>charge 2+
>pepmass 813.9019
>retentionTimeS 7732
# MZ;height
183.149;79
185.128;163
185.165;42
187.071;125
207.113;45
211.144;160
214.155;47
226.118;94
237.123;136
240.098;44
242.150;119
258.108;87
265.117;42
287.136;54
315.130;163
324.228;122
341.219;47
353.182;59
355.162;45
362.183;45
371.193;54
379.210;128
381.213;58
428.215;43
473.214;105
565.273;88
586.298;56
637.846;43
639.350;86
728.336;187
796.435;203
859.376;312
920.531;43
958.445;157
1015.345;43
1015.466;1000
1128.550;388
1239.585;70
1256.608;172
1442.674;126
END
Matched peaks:
ion	m/z
y3 +GFR	379.210
y5 +GE	565.273
y6 +Y	728.336
y7 +M	859.376
y8 +V	958.445
y9 +G	1015.466
y10 +I	1128.550
y11 +Q	1256.608
y13 +GE	1442.674
b2 +AL	185.128
b3 +G	242.150
b4 +E	371.193
y3-NH3	362.183
y11-NH3	1239.585
b4-H2O	353.182
a3	214.155
int GE	187.071
int EQ-H2O	240.098
int EQ	258.108
int GEQ	315.130
int LGEQ	428.215
Likeliest peptide: ALGEQIGVMYGEGFR - 0.99
Mods: none | Chemical formula: C72H111N19O22S | Precursor error: +1.3 ppm | Bond coverage: 10 of 14 | Neutral mass: 1625.789 Da

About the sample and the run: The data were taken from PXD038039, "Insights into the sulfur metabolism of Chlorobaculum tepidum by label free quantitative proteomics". organism=Chlorobaculum tepidum TLS. Experimental condition: material: whole cell lysate; time: 20 hours post incubation. Cleaved with trypsin. Fragmentation technique: HCD.